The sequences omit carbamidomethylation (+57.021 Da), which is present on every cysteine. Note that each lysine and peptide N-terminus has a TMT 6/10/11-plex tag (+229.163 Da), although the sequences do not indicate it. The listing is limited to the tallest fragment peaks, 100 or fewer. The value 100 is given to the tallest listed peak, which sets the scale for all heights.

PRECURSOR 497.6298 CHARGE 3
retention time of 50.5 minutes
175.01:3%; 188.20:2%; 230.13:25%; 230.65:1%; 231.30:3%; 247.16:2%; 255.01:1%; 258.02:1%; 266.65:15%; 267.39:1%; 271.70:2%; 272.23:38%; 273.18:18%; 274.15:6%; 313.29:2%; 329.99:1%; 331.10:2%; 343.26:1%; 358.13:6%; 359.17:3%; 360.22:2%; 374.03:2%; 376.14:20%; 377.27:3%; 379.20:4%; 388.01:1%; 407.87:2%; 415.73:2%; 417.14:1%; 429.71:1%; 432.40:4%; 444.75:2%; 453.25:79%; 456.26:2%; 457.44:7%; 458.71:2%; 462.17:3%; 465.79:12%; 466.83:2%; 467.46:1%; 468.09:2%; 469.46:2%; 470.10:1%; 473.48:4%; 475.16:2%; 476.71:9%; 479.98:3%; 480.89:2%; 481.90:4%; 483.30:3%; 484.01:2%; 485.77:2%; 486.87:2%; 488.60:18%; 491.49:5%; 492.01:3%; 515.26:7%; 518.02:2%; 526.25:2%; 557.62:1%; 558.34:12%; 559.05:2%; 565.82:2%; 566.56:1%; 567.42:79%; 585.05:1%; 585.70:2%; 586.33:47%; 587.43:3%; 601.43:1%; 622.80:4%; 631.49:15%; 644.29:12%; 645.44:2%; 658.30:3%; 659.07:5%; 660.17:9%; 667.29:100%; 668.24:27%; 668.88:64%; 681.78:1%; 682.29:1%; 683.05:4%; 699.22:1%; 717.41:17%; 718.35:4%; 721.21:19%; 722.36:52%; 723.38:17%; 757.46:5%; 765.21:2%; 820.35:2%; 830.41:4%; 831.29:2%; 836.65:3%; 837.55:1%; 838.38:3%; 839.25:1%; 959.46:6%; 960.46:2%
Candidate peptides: {"QVEMLERK": "very high, 99%"}
Modified residues: only the fixed ones
Formula: C59[13C]8H117N15[15N]2O18S
Calculated monoisotopic mass: 1489.8692 Da
Mass error: -1.1 ppm
Explained intensity: 35%
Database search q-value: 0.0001
Measured neutral mass: 1489.868 Da
Fragment ions: {"y2^2": 266.65, "b1": 358.13, "y1": 376.14, "y1 M+1": 377.27, "y5^2": 453.25, "b2": 457.44, "b7^2 or a3": 558.34, "y7^2": 567.42, "b3": 586.33, "b3 M+1": 587.43, "y3-NH3": 644.29, "y3-NH3 M+1": 645.44, "b4": 717.41, "b4 M+1": 718.35, "b5": 830.41, "b5 M+1": 831.29, "b6": 959.46, "b6 M+1": 960.46}

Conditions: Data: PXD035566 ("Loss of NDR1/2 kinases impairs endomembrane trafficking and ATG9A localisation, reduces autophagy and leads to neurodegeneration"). Sample organism: Mus musculus. The sample: strain: C57BL/6J background; material: hippocampus; time: postnatal day 20; extract: total proteome (phospho-enrichment flow-through), high-pH reversed-phase fraction; tmt mix: 5 control and 5 Ndr1/2 double knockout hippocampi; fraction: high-pH fraction 4. The proteins were cleaved with trypsin. Precursors were fragmented using CID; instrument: Orbitrap Eclipse. The fragment scans are low resolution (about ±0.5 m/z).